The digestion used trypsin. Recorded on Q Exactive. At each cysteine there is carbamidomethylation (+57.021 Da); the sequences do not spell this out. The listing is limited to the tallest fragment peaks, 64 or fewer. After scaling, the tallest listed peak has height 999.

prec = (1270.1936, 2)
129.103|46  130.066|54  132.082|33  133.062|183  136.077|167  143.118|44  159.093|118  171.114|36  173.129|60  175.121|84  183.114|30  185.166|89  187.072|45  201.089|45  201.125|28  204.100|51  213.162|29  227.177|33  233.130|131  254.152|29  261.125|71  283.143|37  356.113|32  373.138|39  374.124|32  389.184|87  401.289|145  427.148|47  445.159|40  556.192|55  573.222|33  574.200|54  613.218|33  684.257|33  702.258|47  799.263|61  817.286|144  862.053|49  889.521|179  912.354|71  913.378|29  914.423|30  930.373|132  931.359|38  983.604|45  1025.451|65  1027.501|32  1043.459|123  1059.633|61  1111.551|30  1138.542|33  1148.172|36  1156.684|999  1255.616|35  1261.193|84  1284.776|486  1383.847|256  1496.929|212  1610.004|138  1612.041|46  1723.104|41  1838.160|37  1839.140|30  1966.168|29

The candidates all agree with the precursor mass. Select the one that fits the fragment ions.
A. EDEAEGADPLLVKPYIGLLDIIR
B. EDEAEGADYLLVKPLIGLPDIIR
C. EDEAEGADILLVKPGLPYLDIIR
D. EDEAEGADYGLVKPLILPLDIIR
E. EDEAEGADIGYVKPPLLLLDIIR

Result: C, EDEAEGADILLVKPGLPYLDIIR.

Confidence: confident
Peak labels: y1 (175.12), y3 (401.29), y7 (889.52), y9 (1059.63), y10 (1156.68), y11 (1284.78), y12 (1383.85), y13 (1496.93), y14 (1610.00), y15 (1723.10), y15^2 (862.05), y16 (1838.16), y18 (1966.17), y18^2 (983.60), y21^2 (1148.17), b3 (374.12), b4 (445.16), b5 (574.20), b7 (702.26), b8 (817.29), b9 (930.37), b10 (1043.46), b12 (1255.62), b3-18 (356.11), b4-18 (427.15), b5-18 (556.19), b6-18 (613.22), b7-18 (684.26), b8-18 (799.26), b9-18 (912.35), b10-18 (1025.45), b11-18 (1138.54), prec-18^2 (1261.19), int. GL-28 (143.12), int. GL (171.11), int. LV-28 (185.17), int. EG (187.07), int. EA (201.09), int. LV (213.16), int. IL (227.18), int. PY-28 (233.13), int. PY (261.13), int. EGAD (373.14), imm(Y) (136.08)